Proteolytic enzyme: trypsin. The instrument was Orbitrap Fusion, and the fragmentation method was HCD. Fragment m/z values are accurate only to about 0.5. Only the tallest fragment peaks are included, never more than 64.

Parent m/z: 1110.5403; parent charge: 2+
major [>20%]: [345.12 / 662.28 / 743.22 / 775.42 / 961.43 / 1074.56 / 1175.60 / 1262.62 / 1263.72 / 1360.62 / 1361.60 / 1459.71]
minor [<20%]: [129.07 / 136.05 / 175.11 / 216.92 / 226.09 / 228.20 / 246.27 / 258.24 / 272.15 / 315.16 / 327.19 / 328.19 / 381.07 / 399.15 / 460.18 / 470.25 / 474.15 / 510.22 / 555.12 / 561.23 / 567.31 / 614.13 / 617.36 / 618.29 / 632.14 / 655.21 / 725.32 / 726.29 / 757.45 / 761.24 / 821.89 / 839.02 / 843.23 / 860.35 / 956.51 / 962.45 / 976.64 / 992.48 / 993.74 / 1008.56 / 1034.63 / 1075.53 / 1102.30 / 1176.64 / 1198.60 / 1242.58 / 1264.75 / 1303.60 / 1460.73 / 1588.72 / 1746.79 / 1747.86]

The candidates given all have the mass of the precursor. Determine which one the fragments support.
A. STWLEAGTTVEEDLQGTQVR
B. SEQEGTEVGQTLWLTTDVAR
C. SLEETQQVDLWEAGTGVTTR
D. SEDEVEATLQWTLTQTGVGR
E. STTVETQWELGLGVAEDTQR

Pick B, SEQEGTEVGQTLWLTTDVAR. b and y ions with a match: 3 for A, 20 for B, 1 for C, 5 for D and 2 for E.

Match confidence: very strong
Annotated peaks: 175.11 y1, 246.27 y2, 460.18 y4, 561.23 y5, 662.28 y6, 775.42 y7, 961.43 y8, 1074.56 y9, 1175.60 y10, 1303.60 y11, 1360.62 y12, 1459.71 y13, 1588.72 y14, 1746.79 y16, 216.92 b2, 474.15 b4, 632.14 b6, 761.24 b7, 860.35 b8, 757.45 y7-H2O, 614.13 b6-H2O, 743.22 b7-H2O, 843.23 b8-NH3, 328.19 y3-NH3 or b3-NH3, 345.12 y3 or b3, 1102.30 precursor-NH3 2+, 962.45 y8 13C, 1075.53 y9 13C, 1176.64 y10 13C, 1361.60 y12 13C, 1460.73 y13 13C, 1747.86 y16 13C